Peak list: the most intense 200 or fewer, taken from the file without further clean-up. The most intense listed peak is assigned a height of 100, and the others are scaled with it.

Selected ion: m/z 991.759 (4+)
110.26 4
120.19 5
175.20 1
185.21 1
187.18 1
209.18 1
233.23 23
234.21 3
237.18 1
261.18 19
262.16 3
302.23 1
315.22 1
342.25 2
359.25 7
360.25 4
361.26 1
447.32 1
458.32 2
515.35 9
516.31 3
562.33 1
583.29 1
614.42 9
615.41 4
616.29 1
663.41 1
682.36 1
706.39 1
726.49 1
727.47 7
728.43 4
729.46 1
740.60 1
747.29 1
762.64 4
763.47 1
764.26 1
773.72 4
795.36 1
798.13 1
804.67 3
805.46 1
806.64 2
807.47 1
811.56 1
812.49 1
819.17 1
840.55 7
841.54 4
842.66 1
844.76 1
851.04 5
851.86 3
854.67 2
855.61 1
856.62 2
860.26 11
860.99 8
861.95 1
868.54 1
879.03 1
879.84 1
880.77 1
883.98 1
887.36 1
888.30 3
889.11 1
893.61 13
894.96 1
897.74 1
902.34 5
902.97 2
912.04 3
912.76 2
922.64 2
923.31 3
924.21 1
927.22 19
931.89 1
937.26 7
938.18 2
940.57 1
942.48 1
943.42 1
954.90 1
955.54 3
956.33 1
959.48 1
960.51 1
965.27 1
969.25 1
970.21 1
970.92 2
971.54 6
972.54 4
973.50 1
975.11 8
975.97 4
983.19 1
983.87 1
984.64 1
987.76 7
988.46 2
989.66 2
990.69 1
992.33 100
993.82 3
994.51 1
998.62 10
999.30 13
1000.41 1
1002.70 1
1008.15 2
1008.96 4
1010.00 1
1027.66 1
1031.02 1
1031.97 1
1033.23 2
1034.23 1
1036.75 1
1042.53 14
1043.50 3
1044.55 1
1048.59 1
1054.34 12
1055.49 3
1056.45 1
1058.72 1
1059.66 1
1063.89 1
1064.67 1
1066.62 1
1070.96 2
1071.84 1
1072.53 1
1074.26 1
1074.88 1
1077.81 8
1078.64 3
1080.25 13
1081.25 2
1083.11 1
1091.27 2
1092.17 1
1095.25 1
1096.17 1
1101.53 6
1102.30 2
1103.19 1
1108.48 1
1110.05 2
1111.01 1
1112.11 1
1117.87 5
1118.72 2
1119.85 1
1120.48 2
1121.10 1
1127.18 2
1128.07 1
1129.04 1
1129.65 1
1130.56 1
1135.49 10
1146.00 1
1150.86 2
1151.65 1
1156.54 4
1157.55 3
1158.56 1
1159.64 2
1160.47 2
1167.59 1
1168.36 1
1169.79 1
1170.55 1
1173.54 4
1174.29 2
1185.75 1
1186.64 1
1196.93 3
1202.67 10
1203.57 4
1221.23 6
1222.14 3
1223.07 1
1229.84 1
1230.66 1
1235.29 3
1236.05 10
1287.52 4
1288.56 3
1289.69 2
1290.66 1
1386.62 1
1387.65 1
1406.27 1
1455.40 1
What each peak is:
y1 +R	175.20
y2 +S	262.16
y3 +P	359.25
y4 +V	458.32
y5 +G	515.35
y6 +V	614.42
y7 +I	727.47
y8 +L	840.55
y9 +M	971.54
y11 +NA	1156.54
y14++ +HVM	762.64
y29+++	1077.81
y30+++ +A	1101.53
y32+++ +DT	1173.54
b2 +FI	261.18
b4 +VS	447.32
b5 +D	562.33
b6 +T	663.41
b9 +AAH	942.48
b15++	856.62
b18++ +PST	999.30
b22++	1221.23
b23+++ +H	860.26
b26+++ +VMN	975.11
b27+++ +A	998.62
b29+++ +ML	1080.25
b31+++ +IV	1150.86
a2	233.23
y24-H2O+++ or b24+++	893.61
y10 or b28+++	1042.53
b19-H2O++ or y28+++	1054.34
b33+++ or y33+++	1202.67
immonium F	120.19
y5 M+1	516.31
y6 M+1	615.41
y7 M+1	728.43
y8 M+1	841.54
b9 M+1	943.42
y9 M+1	972.54
y11 M+1	1157.55
Shortlist:
  FIVSDTAAHIVNTWRPSTQNMAHVMNAMLIVGVPSR (firm)
PTMs: none | Share of listed intensity explained: 40% | Backbone bonds with an ion: 21 of 35 | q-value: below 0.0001 | Observed mass: 3963.007 Da | Order not fixed by the main ion series: F1-I2, V3-S4, A8-H9, I10-R15, P16-T18, Q19-A22, V24-M25

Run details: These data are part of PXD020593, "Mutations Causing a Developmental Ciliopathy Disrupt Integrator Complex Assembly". The study's record names Drosophila melanogaster and Homo sapiens. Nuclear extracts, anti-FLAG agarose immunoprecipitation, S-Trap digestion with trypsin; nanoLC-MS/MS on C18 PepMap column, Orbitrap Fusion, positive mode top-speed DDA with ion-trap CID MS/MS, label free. Sample details: strain: S2. For digestion, trypsin was used. What were the spectra measured on? Orbitrap Fusion. Fragments were measured at unit resolution, so match them within 0.5 m/z.